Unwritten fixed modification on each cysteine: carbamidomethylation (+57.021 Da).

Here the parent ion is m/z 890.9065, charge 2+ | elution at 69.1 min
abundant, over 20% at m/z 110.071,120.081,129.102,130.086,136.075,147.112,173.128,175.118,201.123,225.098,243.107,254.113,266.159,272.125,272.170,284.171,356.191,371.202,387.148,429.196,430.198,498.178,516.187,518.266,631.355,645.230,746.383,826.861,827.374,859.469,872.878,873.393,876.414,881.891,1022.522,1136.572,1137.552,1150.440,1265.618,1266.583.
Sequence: [Formyl]-KDDEENYLDLFSHK, probability 65%; or K[Formyl]DDEENYLDLFSHK, probability 20%
These differ only in where the modification sits.
Measured neutral mass: 1779.798 Da
Assignments for the first candidate: 110.07: H immonium; 120.08: F immonium; 129.10: a1; 130.09: y1-NH3; 136.08: Y immonium; 147.11: y1; 225.10: int(SH); 254.11: b2-H2O; 266.16: y2-H2O; 272.13: b2; 284.17: y2; 371.20: y3; 387.15: b3; 498.18: b4-H2O; 516.19: b4; 518.27: y4; 631.36: y5; 645.23: b5; 746.38: y6; 859.47: y7; 881.89: p-H2O^2; 1022.52: y8; 1136.57: y9; 1150.44: b9; 1265.62: y10

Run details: Taxonomy: Homo sapiens. Recorded for this sample: material: cells; treatment: bait: FLAG-S-USP46; extract: tandem affinity purification (anti-FLAG then S-protein). Digest: trypsin. Acquisition: HCD on Q Exactive.